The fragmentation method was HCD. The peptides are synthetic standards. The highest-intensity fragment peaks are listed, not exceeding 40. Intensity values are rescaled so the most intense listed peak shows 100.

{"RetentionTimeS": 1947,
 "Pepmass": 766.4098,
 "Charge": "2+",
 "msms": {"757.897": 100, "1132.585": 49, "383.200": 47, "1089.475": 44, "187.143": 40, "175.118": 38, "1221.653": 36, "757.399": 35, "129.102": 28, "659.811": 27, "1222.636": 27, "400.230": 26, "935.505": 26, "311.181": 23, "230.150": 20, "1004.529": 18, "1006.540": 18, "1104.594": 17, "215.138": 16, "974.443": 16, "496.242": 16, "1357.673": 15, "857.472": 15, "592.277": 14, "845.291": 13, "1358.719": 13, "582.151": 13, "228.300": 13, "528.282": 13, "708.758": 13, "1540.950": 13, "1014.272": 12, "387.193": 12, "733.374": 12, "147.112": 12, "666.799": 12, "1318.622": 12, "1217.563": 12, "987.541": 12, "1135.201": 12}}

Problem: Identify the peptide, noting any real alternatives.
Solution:
- PGRSQAFLFQPQR (confident)

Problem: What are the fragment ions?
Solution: 175.118 y1; 400.230 y3; 528.282 y4; 935.505 y7; 1006.540 y8; 311.181 b3; 857.472 b8; 1004.529 b9; 1132.585 b10; 383.200 y3-NH3; 1104.594 a10; 757.399 precursor-H2O 2+; 757.897 precursor-NH3 2+

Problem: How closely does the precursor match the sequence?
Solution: Compared with the calculated m/z (766.4100), the error amounts to -0.3 ppm.